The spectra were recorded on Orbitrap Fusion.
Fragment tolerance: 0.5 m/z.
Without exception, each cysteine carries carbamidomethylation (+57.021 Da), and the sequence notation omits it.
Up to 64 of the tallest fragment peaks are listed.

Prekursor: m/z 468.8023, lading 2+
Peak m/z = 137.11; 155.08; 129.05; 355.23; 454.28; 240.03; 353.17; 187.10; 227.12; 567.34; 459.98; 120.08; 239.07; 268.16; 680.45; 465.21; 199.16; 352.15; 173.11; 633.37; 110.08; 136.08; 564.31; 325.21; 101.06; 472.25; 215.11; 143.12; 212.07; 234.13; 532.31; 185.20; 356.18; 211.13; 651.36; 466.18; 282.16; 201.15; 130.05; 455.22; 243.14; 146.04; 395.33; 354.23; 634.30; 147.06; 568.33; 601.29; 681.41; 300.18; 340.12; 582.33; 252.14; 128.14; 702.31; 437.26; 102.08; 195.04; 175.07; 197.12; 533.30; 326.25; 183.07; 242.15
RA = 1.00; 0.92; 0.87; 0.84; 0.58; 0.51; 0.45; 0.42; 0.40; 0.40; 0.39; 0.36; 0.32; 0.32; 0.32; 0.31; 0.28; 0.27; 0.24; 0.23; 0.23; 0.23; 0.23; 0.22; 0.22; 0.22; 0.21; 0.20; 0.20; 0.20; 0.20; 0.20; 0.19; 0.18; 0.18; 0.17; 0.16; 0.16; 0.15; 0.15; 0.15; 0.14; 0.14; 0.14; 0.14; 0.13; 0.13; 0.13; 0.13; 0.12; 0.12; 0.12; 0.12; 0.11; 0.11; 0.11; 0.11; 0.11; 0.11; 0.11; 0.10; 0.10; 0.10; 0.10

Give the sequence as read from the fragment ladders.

The neutral mass is 935.590 Da for the 2+ precursor at m/z 468.8023.

y ladder as read from the C-terminus, with water plus a proton (19.018) as the base:
y ion 155.08: +136.06 = an unread stretch
y ion 268.16: +113.08 = L/I
y ion 355.23: +87.07 = S
y ion 454.28: +99.05 = V
y ion 567.34: +113.06 = L/I
y ion 680.45: +113.11 = L/I
Spacing between the final y ion and MH+: 256.15 = tentatively K/Q + K/Q

Combined: [256.15 Da]LLVSL[136.06 Da]. These steps give only the mass of each gap. L is written for L/I.

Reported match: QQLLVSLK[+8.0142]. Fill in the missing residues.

256.15 Da is QQ, whose residues add up to 256.117.
136.06 Da is K[+8.0142], whose residues add up to 136.109.
The peptide's calculated mass is 935.590 Da.

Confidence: confident, 99%
Annotation: a1 at 101.06; y1-H2O at 137.11; y1 at 155.08; b2-H2O at 239.07; b2-NH3 at 240.03; y2 at 268.16; b3-H2O at 352.15; b3-NH3 at 353.17; b3-NH3 iso1 at 354.23; y3 at 355.23; y3 iso1 at 356.18; y4-NH3 at 437.26; y4 at 454.28; y4 iso1 at 455.22; precursor-H2O^2 at 459.98; b4-H2O at 465.21; b5-H2O at 564.31; y5 at 567.34; y5 iso1 at 568.33; b5 at 582.33; b6-H2O at 651.36; y6 at 680.45; y6 iso1 at 681.41